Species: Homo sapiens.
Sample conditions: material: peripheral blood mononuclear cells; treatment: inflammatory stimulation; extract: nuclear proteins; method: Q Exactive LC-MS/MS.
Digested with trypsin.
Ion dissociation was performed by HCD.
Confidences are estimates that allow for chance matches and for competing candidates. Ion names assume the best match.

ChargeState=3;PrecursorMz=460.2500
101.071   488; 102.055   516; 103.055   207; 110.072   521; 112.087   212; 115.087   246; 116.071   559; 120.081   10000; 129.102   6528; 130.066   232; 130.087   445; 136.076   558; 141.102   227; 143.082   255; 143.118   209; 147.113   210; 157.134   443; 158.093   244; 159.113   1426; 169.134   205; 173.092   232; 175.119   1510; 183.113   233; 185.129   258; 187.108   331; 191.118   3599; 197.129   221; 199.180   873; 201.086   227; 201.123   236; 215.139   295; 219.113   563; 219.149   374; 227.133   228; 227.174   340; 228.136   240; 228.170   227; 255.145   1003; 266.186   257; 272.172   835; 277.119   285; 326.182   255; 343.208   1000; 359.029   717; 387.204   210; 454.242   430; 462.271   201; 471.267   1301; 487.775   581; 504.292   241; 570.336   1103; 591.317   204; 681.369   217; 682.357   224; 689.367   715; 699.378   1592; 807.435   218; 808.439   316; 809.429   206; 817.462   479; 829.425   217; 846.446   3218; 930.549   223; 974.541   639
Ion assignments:
- immonium Q, 101.071
- immonium E, 102.055
- immonium R-NH3, 112.087
- immonium F, 120.081
- y1-NH3, 158.093
- internal SV-CO, 159.113
- y1, 175.119
- internal SV, 187.108
- a2, 191.118
- b2, 219.113
- internal VQ, 228.136
- internal VK, 228.170
- y2-NH3, 255.145
- y2, 272.172
- internal FE, 277.119
- y3-NH3, 326.182
- y3, 343.208
- b4-H2O, 387.204
- internal FSVK, 462.271
- y4, 471.267
- y8²⁺, 487.775
- y5, 570.336
- y6-H2O, 681.369
- y6-NH3, 682.357
- y6, 699.378
- y7-NH3, 829.425
- y7, 846.446
- y8, 974.541
Leading candidate: AFSVKFEVQAPR (very likely, 90%)
Calculated mass: 1377.7405 Da; Mass error: -8.9 ppm; Explained intensity: 64%; Bond coverage: 9 of 11; From protein: 2'-5'-oligoadenylate synthase 1 (OAS1, P00973); Location: 114-125; Species: Homo sapiens; Measured neutral mass: 1377.728 Da